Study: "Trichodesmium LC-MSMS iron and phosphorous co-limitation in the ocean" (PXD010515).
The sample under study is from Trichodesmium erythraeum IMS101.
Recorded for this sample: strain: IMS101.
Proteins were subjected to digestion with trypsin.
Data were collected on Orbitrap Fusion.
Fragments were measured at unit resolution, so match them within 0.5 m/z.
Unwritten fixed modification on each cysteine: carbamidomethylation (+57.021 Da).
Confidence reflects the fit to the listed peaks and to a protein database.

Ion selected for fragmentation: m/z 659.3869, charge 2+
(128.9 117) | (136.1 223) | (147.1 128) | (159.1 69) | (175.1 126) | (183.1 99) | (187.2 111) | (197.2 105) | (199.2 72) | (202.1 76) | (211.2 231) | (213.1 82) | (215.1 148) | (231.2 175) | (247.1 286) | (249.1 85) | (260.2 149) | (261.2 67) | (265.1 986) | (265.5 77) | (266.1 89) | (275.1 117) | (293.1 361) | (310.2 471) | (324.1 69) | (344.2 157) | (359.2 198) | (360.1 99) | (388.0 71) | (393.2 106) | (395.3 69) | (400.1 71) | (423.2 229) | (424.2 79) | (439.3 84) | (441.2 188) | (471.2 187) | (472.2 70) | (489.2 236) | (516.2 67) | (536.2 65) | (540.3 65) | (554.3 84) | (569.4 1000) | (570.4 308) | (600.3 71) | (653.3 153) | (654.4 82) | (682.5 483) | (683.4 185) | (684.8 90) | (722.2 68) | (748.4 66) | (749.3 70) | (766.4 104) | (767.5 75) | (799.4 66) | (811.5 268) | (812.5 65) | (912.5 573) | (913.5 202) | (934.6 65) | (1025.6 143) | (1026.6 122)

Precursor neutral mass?
1316.759 Da [(m/z − 1.00728) × 2].

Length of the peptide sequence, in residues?
11 residues long.

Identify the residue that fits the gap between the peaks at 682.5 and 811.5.
Gap 129.0: glutamate (E), residue mass 129.0.

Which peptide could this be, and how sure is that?
EYITEIPIVIK [99%]

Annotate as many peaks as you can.
| m/z | ion |
|---|---|
| 569.4 | y5 |
| 265.1 | a2 |
| 912.5 | y8 |
| 682.5 | y6 |
| 293.1 | b2 |
| 570.4 | y5+i |
| 811.5 | y7 |
| 489.2 | b4-18 |
| 136.1 | Imm-Y |
| 913.5 | y8+i |
| 359.2 | y3 |
| 683.4 | y6+i |
| 260.2 | y2 |
| 1025.6 | y9 |
| 147.1 | y1 |
| 275.1 | b2-18 |
| 388.0 | b3-18 |
| 749.3 | b6 |
| 812.5 | y7+i |

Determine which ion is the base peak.
m/z 569.4 is labelled y5, which refers to the last 5 residues (PIVIK), charge 1+.

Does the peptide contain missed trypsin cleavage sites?
No, none.

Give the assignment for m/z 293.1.
m/z 293.1 is labelled b2, which refers to the first 2 residues (EY), charge 1+.

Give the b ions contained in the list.
b2 and b6.